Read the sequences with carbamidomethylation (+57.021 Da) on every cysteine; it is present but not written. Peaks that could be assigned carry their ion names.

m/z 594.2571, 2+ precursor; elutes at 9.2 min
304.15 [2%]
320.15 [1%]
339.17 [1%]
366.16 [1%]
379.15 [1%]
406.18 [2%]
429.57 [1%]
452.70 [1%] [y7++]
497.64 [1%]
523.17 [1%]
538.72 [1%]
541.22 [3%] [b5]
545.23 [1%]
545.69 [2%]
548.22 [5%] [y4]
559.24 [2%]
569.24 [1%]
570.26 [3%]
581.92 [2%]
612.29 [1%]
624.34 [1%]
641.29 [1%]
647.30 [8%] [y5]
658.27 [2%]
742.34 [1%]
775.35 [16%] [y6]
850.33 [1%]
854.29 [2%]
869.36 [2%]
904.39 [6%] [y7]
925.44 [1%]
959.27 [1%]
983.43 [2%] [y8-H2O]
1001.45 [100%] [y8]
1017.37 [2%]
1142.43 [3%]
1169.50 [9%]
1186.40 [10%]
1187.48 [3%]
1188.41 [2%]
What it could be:
* GEPEQVDEER (99%)
Elemental formula: C47H74N14O22 | Calculated mass: 1186.5102 Da | Precursor mass error: -8.9 ppm | Share of listed intensity explained: 68% | Cleavages seen: 5 of 9 | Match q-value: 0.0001 | Protein: Arginine biosynthesis bifunctional protein ArgJ, mitochondrial (PDIGIT_LOCUS7009, A0A9W4UFB0) | Neutral mass: 1186.500 Da | Order not fixed by the main ion series: G1-E2, D7-R10

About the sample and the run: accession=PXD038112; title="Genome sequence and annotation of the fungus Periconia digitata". The biological material was derived from Periconia digitata. Mycelium ground in liquid nitrogen, sequential Tris/NaCl/urea/guanidine extraction, reduction, alkylation, trypsin digestion, C18 cleanup; nanoUHPLC timsTOF Pro PASEF DDA, Aurora C18 column, 57 min gradient. Sample conditions: strain: Y3 (CNCM I-4278); material: mycelium. The enzyme used for digestion was trypsin. Measurements were performed with timsTOF Pro as the instrument.